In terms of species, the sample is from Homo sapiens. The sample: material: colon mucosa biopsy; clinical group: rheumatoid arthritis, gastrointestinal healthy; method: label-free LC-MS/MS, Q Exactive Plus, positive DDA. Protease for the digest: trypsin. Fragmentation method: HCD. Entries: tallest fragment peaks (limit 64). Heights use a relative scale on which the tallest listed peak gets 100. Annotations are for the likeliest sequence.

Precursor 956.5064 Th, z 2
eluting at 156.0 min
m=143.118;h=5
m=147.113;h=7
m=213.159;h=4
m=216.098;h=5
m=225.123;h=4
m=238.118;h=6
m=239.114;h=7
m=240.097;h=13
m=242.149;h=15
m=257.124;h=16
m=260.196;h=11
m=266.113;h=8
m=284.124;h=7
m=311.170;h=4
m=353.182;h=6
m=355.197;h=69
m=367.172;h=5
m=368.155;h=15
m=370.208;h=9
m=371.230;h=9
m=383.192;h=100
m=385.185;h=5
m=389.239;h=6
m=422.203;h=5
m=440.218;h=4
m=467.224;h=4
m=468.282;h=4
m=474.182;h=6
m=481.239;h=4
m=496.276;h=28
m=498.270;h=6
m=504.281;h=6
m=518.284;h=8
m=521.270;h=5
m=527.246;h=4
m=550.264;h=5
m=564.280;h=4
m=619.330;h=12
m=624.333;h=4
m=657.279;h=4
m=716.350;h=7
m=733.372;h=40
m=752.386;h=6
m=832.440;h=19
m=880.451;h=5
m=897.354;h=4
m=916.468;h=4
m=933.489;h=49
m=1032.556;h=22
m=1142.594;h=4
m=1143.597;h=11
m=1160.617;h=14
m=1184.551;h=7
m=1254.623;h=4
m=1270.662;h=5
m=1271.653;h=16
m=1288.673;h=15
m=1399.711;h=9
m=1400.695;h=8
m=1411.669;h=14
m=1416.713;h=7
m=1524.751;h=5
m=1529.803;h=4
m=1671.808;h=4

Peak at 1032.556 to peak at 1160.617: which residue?
The difference is 128.061, which corresponds to glutamine (Q), residue mass 128.059.

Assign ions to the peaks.
147.113 is y1; 260.196 is y2; 389.239 is y3; 518.284 is y4; 619.330 is y5; 733.372 is y6; 832.440 is y7; 933.489 is y8; 1032.556 is y9; 1160.617 is y10; 1288.673 is y11; 1529.803 is y13; 284.124 is b3; 383.192 is b4; 496.276 is b5; 624.333 is b6; 752.386 is b7; 880.451 is b8; 371.230 is y3-H2O; 716.350 is y6-NH3; 916.468 is y8-NH3; 1142.594 is y10-H2O; 1143.597 is y10-NH3; 1270.662 is y11-H2O; 1271.653 is y11-NH3; 1399.711 is y12-NH3; 266.113 is b3-H2O; 355.197 is a4; 468.282 is a5; 213.159 is internal-VL; 216.098 is internal-NT; 242.149 is internal-LQ; 257.124 is internal-QQ; 370.208 is internal-LQQ; 385.185 is internal-QQQ; 474.182 is internal-NTEE

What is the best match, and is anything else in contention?
[-17.0265]-QTAVLQQQVTVNTEELK (confidence 0.99)

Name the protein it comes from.
Keratin, type I cytoskeletal 20 (KRT20, P35900), residues 264 to 280.

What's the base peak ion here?
The peak at m/z 383.192 belongs to b4, i.e. the first 4 residues (QTAV), charge 1+.

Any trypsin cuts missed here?
None were missed.

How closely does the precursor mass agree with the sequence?
The deviation from the calculated m/z of 956.5047 is +1.7 ppm.